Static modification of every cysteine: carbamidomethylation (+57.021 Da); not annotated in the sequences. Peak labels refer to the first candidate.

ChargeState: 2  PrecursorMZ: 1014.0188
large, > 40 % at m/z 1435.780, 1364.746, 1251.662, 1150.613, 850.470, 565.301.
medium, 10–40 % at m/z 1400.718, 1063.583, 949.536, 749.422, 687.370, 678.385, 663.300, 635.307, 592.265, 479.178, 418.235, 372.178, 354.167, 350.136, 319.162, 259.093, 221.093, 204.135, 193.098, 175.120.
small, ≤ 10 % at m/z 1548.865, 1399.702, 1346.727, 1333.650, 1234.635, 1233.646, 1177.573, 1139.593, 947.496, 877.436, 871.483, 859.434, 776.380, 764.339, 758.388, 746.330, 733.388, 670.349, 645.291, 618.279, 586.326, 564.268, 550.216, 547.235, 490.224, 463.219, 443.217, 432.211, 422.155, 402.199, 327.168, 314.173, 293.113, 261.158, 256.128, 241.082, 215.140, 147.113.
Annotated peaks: 147.11 y1 +K | 204.14 y2 +G | 319.16 y3 +D | 418.24 y4 +V | 565.30 y5 +F | 678.39 y6 +L | 749.42 y7 +A | 850.47 y8 +T | 949.54 y9 +V | 1063.58 y10 +N | 1150.61 y11 +S | 1251.66 y12 +T | 1364.75 y13 +L | 1435.78 y14 +A | 1548.87 y15 +L | 221.09 b2 +GY | 350.14 b3 +E | 479.18 b4 +E | 592.27 b5 +L | 663.30 b6 +A | 776.38 b7 +L | 877.44 b8 +T | 1177.57 b11 +SNV | 1233.65 y12-18 | 1234.64 y12-17 | 1346.73 y13-18 | 645.29 b6-18 | 193.10 a2 | 564.27 a5 | 635.31 a6 | 215.14 internal LT | 241.08 internal EE-18 | 259.09 internal EE | 293.11 internal YE | 314.17 internal ELA | 354.17 internal EEL-18 | 372.18 internal EEL | 402.20 internal TSNV | 422.16 internal YEE | 443.22 internal EELA
Top candidate: GYEELALTSNVTALFVDGK (almost certain)
Chemical formula: C91H143N21O31
Monoisotopic mass: 2026.0259 Da
Bonds covered: 17 of 18
From protein: Alanine--tRNA ligase (alaS, A0A7H8UDQ4)
Precursor neutral mass: 2026.023 Da

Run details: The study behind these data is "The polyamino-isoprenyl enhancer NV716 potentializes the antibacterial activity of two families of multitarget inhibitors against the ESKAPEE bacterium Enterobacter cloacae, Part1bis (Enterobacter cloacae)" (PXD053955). Sample species: Enterobacter cloacae. Proteins were subjected to digestion with trypsin. Acquisition was done on Q Exactive Plus. Processing: isotope clusters collapsed and converted to charge 1; other peaks left as measured.